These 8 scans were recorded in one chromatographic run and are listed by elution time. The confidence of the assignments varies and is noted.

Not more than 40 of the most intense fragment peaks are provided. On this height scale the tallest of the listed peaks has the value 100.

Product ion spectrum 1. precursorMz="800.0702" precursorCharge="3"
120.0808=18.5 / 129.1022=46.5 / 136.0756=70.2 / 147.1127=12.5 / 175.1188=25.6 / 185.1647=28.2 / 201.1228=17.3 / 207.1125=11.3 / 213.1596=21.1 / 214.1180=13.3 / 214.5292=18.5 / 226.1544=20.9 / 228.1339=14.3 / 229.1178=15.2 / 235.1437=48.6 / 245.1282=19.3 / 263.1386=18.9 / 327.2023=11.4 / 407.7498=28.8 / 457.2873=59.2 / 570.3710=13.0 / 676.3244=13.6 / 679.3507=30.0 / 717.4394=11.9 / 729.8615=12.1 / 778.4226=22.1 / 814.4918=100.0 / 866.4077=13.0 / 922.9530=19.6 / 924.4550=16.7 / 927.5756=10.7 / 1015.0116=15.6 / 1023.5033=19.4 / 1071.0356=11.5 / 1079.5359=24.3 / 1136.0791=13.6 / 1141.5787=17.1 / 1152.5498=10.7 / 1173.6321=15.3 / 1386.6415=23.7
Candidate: SGINSLQWHM[Oxidation]GEDIPFIPGKR
Certainty: highly likely
Calculated monoisotopic mass: 2397.1899 Da
Precursor error: -0.5 ppm
Measured neutral mass: 2397.189 Da
Ion assignments:
120.0808=18.5 <imm. F> / 129.1022=46.5 <?> / 136.0756=70.2 <?> / 147.1127=12.5 <?> / 175.1188=25.6 <y1> / 185.1647=28.2 <?> / 201.1228=17.3 <?> / 207.1125=11.3 <?> / 213.1596=21.1 <?> / 214.1180=13.3 <?> / 214.5292=18.5 <?> / 226.1544=20.9 <?> / 228.1339=14.3 <?> / 229.1178=15.2 <?> / 235.1437=48.6 <?> / 245.1282=19.3 <?> / 263.1386=18.9 <?> / 327.2023=11.4 <?> / 407.7498=28.8 <y7 2+> / 457.2873=59.2 <y4> / 570.3710=13.0 <y5> / 676.3244=13.6 <?> / 679.3507=30.0 <y12-H2O 2+> / 717.4394=11.9 <y6> / 729.8615=12.1 <?> / 778.4226=22.1 <?> / 814.4918=100.0 <y7> / 866.4077=13.0 <?> / 922.9530=19.6 <?> / 924.4550=16.7 <?> / 927.5756=10.7 <y8> / 1015.0116=15.6 <?> / 1023.5033=19.4 <b9> / 1071.0356=11.5 <y18 2+> / 1079.5359=24.3 <?> / 1136.0791=13.6 <?> / 1141.5787=17.1 <?> / 1152.5498=10.7 <?> / 1173.6321=15.3 <?> / 1386.6415=23.7 <?>

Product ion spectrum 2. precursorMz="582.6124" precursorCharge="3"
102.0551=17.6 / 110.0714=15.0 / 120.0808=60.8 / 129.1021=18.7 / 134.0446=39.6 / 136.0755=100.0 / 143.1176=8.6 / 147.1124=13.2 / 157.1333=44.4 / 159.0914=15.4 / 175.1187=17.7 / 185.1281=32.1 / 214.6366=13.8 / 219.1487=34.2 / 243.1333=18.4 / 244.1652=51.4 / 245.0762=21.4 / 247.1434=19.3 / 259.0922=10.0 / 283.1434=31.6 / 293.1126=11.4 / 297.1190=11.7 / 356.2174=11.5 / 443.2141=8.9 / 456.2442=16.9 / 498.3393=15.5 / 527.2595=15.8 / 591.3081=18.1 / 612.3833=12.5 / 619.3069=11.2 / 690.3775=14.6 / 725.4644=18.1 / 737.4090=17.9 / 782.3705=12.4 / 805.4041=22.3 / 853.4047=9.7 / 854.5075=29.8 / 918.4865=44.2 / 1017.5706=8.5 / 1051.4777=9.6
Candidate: ALEEIDILQHSAYED
Certainty: about even
Measured neutral mass: 1744.815 Da
Ion assignments:
102.0551=17.6 <imm. E> / 110.0714=15.0 <imm. H> / 120.0808=60.8 <?> / 129.1021=18.7 <?> / 134.0446=39.6 <y1> / 136.0755=100.0 <imm. Y> / 143.1176=8.6 <?> / 147.1124=13.2 <?> / 157.1333=44.4 <a2> / 159.0914=15.4 <?> / 175.1187=17.7 <?> / 185.1281=32.1 <b2> / 214.6366=13.8 <?> / 219.1487=34.2 <?> / 243.1333=18.4 <?> / 244.1652=51.4 <?> / 245.0762=21.4 <y2-H2O> / 247.1434=19.3 <?> / 259.0922=10.0 <?> / 283.1434=31.6 <?> / 293.1126=11.4 <?> / 297.1190=11.7 <?> / 356.2174=11.5 <?> / 443.2141=8.9 <b4> / 456.2442=16.9 <?> / 498.3393=15.5 <?> / 527.2595=15.8 <?> / 591.3081=18.1 <?> / 612.3833=12.5 <?> / 619.3069=11.2 <?> / 690.3775=14.6 <?> / 725.4644=18.1 <?> / 737.4090=17.9 <?> / 782.3705=12.4 <?> / 805.4041=22.3 <?> / 853.4047=9.7 <?> / 854.5075=29.8 <?> / 918.4865=44.2 <?> / 1017.5706=8.5 <?> / 1051.4777=9.6 <?>

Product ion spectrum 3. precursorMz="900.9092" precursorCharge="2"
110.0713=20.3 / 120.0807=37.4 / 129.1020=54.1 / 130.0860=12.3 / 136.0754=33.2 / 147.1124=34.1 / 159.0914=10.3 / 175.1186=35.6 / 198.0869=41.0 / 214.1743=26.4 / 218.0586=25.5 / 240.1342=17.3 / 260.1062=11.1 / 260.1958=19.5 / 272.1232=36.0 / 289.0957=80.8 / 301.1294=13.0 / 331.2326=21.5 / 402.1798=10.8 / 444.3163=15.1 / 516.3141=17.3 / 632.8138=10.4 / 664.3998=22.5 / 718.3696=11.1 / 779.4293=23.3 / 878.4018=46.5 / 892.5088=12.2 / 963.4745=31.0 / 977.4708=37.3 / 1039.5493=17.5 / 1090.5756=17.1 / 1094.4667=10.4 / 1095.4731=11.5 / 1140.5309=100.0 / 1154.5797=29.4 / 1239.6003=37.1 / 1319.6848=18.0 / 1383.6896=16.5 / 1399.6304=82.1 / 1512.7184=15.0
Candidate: GC[Carbamidomethyl]AIC[Carbamidomethyl]VYVC[Carbamidomethyl]SDLLDR
Certainty: almost certain
Calculated monoisotopic mass: 1799.8005 Da
Precursor error: +1.9 ppm
Measured neutral mass: 1799.804 Da
Ion assignments:
110.0713=20.3 <?> / 120.0807=37.4 <?> / 129.1020=54.1 <?> / 130.0860=12.3 <?> / 136.0754=33.2 <imm. Y> / 147.1124=34.1 <?> / 159.0914=10.3 <?> / 175.1186=35.6 <y1> / 198.0869=41.0 <?> / 214.1743=26.4 <?> / 218.0586=25.5 <b2> / 240.1342=17.3 <?> / 260.1062=11.1 <int(C[Carbamidomethyl]V)> / 260.1958=19.5 <?> / 272.1232=36.0 <?> / 289.0957=80.8 <b3> / 301.1294=13.0 <?> / 331.2326=21.5 <?> / 402.1798=10.8 <b4> / 444.3163=15.1 <?> / 516.3141=17.3 <y4> / 632.8138=10.4 <?> / 664.3998=22.5 <?> / 718.3696=11.1 <y6> / 779.4293=23.3 <?> / 878.4018=46.5 <y7> / 892.5088=12.2 <?> / 963.4745=31.0 <?> / 977.4708=37.3 <y8> / 1039.5493=17.5 <?> / 1090.5756=17.1 <?> / 1094.4667=10.4 <?> / 1095.4731=11.5 <?> / 1140.5309=100.0 <y9> / 1154.5797=29.4 <?> / 1239.6003=37.1 <y10> / 1319.6848=18.0 <?> / 1383.6896=16.5 <?> / 1399.6304=82.1 <y11> / 1512.7184=15.0 <y12>

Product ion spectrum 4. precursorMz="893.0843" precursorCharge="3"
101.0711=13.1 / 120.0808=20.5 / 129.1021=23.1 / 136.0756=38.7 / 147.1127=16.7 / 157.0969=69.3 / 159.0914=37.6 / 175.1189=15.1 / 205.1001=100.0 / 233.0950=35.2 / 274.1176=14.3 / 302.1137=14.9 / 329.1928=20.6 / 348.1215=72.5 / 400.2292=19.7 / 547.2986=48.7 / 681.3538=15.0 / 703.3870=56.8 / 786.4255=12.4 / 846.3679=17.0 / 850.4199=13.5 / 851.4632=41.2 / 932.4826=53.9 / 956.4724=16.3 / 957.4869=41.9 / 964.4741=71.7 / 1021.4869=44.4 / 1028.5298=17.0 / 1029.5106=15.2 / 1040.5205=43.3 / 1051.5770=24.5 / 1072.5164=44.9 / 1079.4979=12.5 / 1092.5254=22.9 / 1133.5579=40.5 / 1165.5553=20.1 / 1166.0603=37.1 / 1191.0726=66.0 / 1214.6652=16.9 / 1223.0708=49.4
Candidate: TMDWSEPRPEWGLAGNM[Oxidation]GVFAGPR
Certainty: almost certain
Calculated monoisotopic mass: 2676.2213 Da
Precursor error: +3.6 ppm
Measured neutral mass: 2676.231 Da
Ion assignments:
101.0711=13.1 <?> / 120.0808=20.5 <imm. F> / 129.1021=23.1 <int(GV-CO)> / 136.0756=38.7 <?> / 147.1127=16.7 <?> / 157.0969=69.3 <int(GV)> / 159.0914=37.6 <imm. W> / 175.1189=15.1 <y1> / 205.1001=100.0 <a2> / 233.0950=35.2 <b2> / 274.1176=14.3 <int(WS)> / 302.1137=14.9 <int(DW)> / 329.1928=20.6 <y3> / 348.1215=72.5 <b3> / 400.2292=19.7 <y4> / 547.2986=48.7 <y5> / 681.3538=15.0 <?> / 703.3870=56.8 <y7> / 786.4255=12.4 <y8-CH4SO> / 846.3679=17.0 <?> / 850.4199=13.5 <y8> / 851.4632=41.2 <?> / 932.4826=53.9 <?> / 956.4724=16.3 <?> / 957.4869=41.9 <y10-CH4SO> / 964.4741=71.7 <y9> / 1021.4869=44.4 <y10> / 1028.5298=17.0 <y11-CH4SO> / 1029.5106=15.2 <?> / 1040.5205=43.3 <y20-CH4SO 2+> / 1051.5770=24.5 <?> / 1072.5164=44.9 <y20 2+> / 1079.4979=12.5 <?> / 1092.5254=22.9 <y11> / 1133.5579=40.5 <y21-CH4SO 2+> / 1165.5553=20.1 <y21 2+> / 1166.0603=37.1 <y21 2+ isotope> / 1191.0726=66.0 <y22-CH4SO 2+> / 1214.6652=16.9 <?> / 1223.0708=49.4 <y22 2+>

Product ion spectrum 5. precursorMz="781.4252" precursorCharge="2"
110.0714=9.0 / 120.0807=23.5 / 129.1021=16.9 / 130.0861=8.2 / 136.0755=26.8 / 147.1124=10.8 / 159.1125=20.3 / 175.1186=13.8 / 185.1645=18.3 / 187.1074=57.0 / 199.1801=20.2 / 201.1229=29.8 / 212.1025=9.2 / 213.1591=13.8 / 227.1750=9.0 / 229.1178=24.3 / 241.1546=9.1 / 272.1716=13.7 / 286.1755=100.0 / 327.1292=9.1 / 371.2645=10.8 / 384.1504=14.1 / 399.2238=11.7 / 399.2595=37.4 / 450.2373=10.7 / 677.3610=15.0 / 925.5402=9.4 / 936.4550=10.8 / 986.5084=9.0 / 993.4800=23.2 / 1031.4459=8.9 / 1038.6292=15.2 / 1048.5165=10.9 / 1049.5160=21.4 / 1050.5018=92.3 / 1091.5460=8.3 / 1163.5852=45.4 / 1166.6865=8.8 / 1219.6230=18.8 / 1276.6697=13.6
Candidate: SVVIIGGGW[Oxidation]GGLTMAK
Certainty: more likely than not
Lower-ranked matches: SVVIIGGGWGGLTM[Oxidation]AK (less likely)
Same sequence; the site is what is uncertain.
Measured neutral mass: 1560.836 Da
Ion assignments for the leading candidate:
110.0714=9.0 <?> / 120.0807=23.5 <?> / 129.1021=16.9 <y1-H2O> / 130.0861=8.2 <y1-NH3> / 136.0755=26.8 <?> / 147.1124=10.8 <y1> / 159.1125=20.3 <a2> / 175.1186=13.8 <?> / 185.1645=18.3 <int(VI-CO)> / 187.1074=57.0 <b2> / 199.1801=20.2 <int(II-CO)> / 201.1229=29.8 <y2-NH3> / 212.1025=9.2 <?> / 213.1591=13.8 <int(VI)> / 227.1750=9.0 <int(II)> / 229.1178=24.3 <?> / 241.1546=9.1 <?> / 272.1716=13.7 <?> / 286.1755=100.0 <b3> / 327.1292=9.1 <?> / 371.2645=10.8 <a4> / 384.1504=14.1 <?> / 399.2238=11.7 <?> / 399.2595=37.4 <b4> / 450.2373=10.7 <y4> / 677.3610=15.0 <y7> / 925.5402=9.4 <?> / 936.4550=10.8 <y9> / 986.5084=9.0 <?> / 993.4800=23.2 <y10> / 1031.4459=8.9 <?> / 1038.6292=15.2 <?> / 1048.5165=10.9 <?> / 1049.5160=21.4 <?> / 1050.5018=92.3 <y11> / 1091.5460=8.3 <?> / 1163.5852=45.4 <y12> / 1166.6865=8.8 <?> / 1219.6230=18.8 <?> / 1276.6697=13.6 <y13>

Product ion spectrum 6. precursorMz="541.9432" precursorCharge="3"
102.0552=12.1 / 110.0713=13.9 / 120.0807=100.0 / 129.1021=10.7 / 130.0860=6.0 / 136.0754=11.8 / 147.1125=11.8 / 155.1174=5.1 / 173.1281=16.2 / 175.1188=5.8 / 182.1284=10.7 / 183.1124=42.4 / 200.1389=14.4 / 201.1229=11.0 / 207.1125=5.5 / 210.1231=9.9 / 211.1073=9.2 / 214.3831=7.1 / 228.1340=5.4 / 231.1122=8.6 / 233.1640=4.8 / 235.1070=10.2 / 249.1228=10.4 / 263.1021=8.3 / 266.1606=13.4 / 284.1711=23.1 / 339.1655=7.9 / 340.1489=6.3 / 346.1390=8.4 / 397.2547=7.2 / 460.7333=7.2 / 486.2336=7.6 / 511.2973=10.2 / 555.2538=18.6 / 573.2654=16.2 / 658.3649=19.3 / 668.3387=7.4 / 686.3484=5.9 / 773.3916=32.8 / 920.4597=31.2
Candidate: QVEFSLFDFNLHK
Certainty: almost certain
Calculated monoisotopic mass: 1622.8093 Da
Precursor error: -0.9 ppm
Measured neutral mass: 1622.808 Da
Ion assignments:
102.0552=12.1 <imm. E> / 110.0713=13.9 <imm. H> / 120.0807=100.0 <imm. F> / 129.1021=10.7 <y1-H2O> / 130.0860=6.0 <y1-NH3> / 136.0754=11.8 <?> / 147.1125=11.8 <y1> / 155.1174=5.1 <?> / 173.1281=16.2 <int(SL-CO)> / 175.1188=5.8 <?> / 182.1284=10.7 <?> / 183.1124=42.4 <int(SL-H2O)> / 200.1389=14.4 <a2> / 201.1229=11.0 <int(SL)> / 207.1125=5.5 <int(FS-CO)> / 210.1231=9.9 <b2-H2O> / 211.1073=9.2 <b2-NH3> / 214.3831=7.1 <?> / 228.1340=5.4 <b2> / 231.1122=8.6 <?> / 233.1640=4.8 <?> / 235.1070=10.2 <int(FS)> / 249.1228=10.4 <?> / 263.1021=8.3 <int(FD)> / 266.1606=13.4 <y2-H2O> / 284.1711=23.1 <y2> / 339.1655=7.9 <b3-H2O> / 340.1489=6.3 <b3-NH3> / 346.1390=8.4 <?> / 397.2547=7.2 <y3> / 460.7333=7.2 <y7 2+> / 486.2336=7.6 <b4-H2O> / 511.2973=10.2 <y4> / 555.2538=18.6 <?> / 573.2654=16.2 <b5-H2O> / 658.3649=19.3 <y5> / 668.3387=7.4 <?> / 686.3484=5.9 <b6-H2O> / 773.3916=32.8 <y6> / 920.4597=31.2 <y7>

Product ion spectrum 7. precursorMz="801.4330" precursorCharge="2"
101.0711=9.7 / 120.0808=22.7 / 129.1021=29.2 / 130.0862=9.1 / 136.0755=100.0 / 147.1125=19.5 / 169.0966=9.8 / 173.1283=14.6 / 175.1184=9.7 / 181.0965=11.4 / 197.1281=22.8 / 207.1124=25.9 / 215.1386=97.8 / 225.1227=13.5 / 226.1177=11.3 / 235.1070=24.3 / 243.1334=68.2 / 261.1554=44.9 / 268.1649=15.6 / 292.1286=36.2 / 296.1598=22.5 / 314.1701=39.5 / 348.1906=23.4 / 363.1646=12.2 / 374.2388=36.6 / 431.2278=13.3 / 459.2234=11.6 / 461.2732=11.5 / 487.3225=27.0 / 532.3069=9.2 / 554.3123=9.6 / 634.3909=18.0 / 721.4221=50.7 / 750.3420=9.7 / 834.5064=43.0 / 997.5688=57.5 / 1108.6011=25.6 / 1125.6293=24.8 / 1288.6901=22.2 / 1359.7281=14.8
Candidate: ELAYQYLSFLLNK
Certainty: almost certain
Calculated monoisotopic mass: 1600.8501 Da
Precursor error: +0.8 ppm
Measured neutral mass: 1600.851 Da
Ion assignments:
101.0711=9.7 <imm. Q> / 120.0808=22.7 <imm. F> / 129.1021=29.2 <y1-H2O> / 130.0862=9.1 <y1-NH3> / 136.0755=100.0 <imm. Y> / 147.1125=19.5 <y1> / 169.0966=9.8 <?> / 173.1283=14.6 <?> / 175.1184=9.7 <?> / 181.0965=11.4 <?> / 197.1281=22.8 <?> / 207.1124=25.9 <int(AY-CO)> / 215.1386=97.8 <a2> / 225.1227=13.5 <b2-H2O> / 226.1177=11.3 <?> / 235.1070=24.3 <int(AY)> / 243.1334=68.2 <b2> / 261.1554=44.9 <y2> / 268.1649=15.6 <?> / 292.1286=36.2 <int(YQ)> / 296.1598=22.5 <b3-H2O> / 314.1701=39.5 <b3> / 348.1906=23.4 <int(LAY)> / 363.1646=12.2 <int(AYQ)> / 374.2388=36.6 <y3> / 431.2278=13.3 <?> / 459.2234=11.6 <b4-H2O> / 461.2732=11.5 <int(LSFL)> / 487.3225=27.0 <y4> / 532.3069=9.2 <?> / 554.3123=9.6 <y9-H2O 2+> / 634.3909=18.0 <y5> / 721.4221=50.7 <y6> / 750.3420=9.7 <b6-H2O> / 834.5064=43.0 <y7> / 997.5688=57.5 <y8> / 1108.6011=25.6 <y9-NH3> / 1125.6293=24.8 <y9> / 1288.6901=22.2 <y10> / 1359.7281=14.8 <y11>

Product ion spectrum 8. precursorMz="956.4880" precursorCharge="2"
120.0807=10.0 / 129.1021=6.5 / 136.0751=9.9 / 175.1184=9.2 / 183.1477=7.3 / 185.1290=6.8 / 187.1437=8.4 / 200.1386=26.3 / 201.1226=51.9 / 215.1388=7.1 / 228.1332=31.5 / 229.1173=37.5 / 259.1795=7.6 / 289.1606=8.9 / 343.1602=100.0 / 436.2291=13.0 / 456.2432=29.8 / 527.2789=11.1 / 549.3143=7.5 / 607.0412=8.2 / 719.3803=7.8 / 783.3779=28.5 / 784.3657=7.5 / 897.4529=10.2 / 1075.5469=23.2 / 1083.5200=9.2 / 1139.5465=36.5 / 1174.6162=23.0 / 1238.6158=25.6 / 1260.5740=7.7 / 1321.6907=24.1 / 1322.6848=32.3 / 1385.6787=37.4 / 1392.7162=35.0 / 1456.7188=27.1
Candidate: DINIAFVNELSM[Oxidation]IFNR
Certainty: almost certain
Calculated monoisotopic mass: 1910.9560 Da
Precursor error: +2.8 ppm
Measured neutral mass: 1910.961 Da
Ion assignments:
120.0807=10.0 <imm. F> / 129.1021=6.5 <?> / 136.0751=9.9 <?> / 175.1184=9.2 <y1> / 183.1477=7.3 <?> / 185.1290=6.8 <int(IA)> / 187.1437=8.4 <?> / 200.1386=26.3 <int(IN-CO)> / 201.1226=51.9 <a2> / 215.1388=7.1 <?> / 228.1332=31.5 <int(IN)> / 229.1173=37.5 <b2> / 259.1795=7.6 <?> / 289.1606=8.9 <y2> / 343.1602=100.0 <b3> / 436.2291=13.0 <y3> / 456.2432=29.8 <b4> / 527.2789=11.1 <b5> / 549.3143=7.5 <y4> / 607.0412=8.2 <?> / 719.3803=7.8 <y6-CH4SO> / 783.3779=28.5 <y6> / 784.3657=7.5 <?> / 897.4529=10.2 <?> / 1075.5469=23.2 <y9-CH4SO> / 1083.5200=9.2 <?> / 1139.5465=36.5 <y9> / 1174.6162=23.0 <y10-CH4SO> / 1238.6158=25.6 <y10> / 1260.5740=7.7 <?> / 1321.6907=24.1 <y11-CH4SO> / 1322.6848=32.3 <y11-CH4SO isotope> / 1385.6787=37.4 <y11> / 1392.7162=35.0 <y12-CH4SO> / 1456.7188=27.1 <y12>

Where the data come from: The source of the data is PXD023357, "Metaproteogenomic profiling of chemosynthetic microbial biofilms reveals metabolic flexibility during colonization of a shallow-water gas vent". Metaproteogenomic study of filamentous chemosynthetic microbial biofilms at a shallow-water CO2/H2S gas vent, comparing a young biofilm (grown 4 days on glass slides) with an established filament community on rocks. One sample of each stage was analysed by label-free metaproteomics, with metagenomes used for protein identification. Peptides were produced with trypsin as the protease.